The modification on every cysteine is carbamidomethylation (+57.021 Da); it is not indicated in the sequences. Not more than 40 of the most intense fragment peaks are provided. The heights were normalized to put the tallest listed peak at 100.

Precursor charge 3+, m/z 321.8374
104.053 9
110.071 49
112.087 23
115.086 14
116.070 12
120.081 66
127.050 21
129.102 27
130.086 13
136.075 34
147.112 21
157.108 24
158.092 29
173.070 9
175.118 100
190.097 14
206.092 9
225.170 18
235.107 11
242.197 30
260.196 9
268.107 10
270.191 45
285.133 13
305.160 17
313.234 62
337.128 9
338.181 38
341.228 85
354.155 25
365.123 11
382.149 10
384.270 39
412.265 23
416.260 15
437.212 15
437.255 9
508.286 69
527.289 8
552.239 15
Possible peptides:
1. RLAADDFR: 98%
Formula: C41H66N14O13
Monoisotopic mass: 962.4934 Da
Observed mass: 962.490 Da
Peptide ends: one end was not made by the enzyme
Stretches of unproven order: R1-L2, D6-F7
Annotation:
175.118 → y1
437.212 → y3
552.239 → y4
270.191 → b2
341.228 → b3
412.265 → b4
527.289 → b5
157.108 → y1-H2O
158.092 → y1-NH3
305.160 → y2-NH3
268.107 → y4-NH3^2
242.197 → a2
313.234 → a3
384.270 → a4
112.087 → imm R-NH3
120.081 → imm F

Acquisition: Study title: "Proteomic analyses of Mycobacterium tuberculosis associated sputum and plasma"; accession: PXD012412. Species in the dataset: Mycobacterium tuberculosis and Homo sapiens. Proteolysis was carried out with trypsin. Instrument used: Q Exactive. Fragmentation used: HCD.